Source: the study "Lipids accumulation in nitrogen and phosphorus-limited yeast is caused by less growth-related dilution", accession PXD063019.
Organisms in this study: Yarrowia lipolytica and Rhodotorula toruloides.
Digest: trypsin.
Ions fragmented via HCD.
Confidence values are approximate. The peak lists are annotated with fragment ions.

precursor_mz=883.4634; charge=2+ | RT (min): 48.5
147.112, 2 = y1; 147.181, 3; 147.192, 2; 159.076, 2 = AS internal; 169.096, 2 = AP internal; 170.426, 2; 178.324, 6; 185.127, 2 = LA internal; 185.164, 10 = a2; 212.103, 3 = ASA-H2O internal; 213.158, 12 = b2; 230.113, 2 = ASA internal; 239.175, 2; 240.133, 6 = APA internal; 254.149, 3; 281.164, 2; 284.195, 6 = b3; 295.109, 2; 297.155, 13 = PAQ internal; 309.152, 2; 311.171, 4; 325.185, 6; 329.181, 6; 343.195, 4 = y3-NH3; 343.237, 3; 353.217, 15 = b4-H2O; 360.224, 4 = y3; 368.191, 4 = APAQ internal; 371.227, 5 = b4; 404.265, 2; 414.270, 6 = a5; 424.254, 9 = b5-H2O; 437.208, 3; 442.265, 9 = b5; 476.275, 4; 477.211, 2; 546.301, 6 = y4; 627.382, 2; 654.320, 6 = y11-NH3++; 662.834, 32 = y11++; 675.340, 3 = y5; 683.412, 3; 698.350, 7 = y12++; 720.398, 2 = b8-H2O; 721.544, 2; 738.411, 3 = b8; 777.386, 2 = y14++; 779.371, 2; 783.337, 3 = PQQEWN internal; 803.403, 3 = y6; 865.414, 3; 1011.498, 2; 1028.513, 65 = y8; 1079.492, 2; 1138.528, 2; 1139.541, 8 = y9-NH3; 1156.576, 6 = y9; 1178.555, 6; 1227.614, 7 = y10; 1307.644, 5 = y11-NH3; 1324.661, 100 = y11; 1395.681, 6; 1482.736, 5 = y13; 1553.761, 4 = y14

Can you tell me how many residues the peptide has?
16 residues.

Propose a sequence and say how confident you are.
VLASAPAQPQQEWNVK - 99%

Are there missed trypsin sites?
Zero.